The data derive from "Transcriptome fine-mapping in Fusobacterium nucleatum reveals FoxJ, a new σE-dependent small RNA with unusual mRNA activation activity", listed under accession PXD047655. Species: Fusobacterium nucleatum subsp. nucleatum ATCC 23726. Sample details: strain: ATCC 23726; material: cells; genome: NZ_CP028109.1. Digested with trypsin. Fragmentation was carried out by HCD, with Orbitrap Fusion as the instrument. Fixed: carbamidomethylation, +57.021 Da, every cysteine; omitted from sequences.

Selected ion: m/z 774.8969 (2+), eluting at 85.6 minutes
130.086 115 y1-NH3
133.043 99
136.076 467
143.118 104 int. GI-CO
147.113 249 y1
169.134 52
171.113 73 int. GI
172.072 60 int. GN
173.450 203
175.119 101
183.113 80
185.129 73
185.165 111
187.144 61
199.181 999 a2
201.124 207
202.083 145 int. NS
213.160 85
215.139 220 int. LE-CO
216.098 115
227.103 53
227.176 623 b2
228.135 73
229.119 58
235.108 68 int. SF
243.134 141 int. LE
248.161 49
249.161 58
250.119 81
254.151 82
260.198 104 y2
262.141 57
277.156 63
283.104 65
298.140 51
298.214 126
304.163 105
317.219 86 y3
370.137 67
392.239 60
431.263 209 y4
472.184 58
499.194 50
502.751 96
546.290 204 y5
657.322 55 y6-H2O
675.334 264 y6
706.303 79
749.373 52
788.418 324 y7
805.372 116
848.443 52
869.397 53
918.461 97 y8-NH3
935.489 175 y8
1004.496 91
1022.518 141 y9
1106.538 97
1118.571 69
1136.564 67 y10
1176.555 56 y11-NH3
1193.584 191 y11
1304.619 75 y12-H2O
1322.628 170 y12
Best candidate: ILEGNSFLEDNGIK (0.99)
Modified residues: none
Elemental formula: C68H109N17O24
Error: -2.5 ppm
Explained intensity: 59%
Bonds covered: 12 of 13
Order not shown by the fragments: none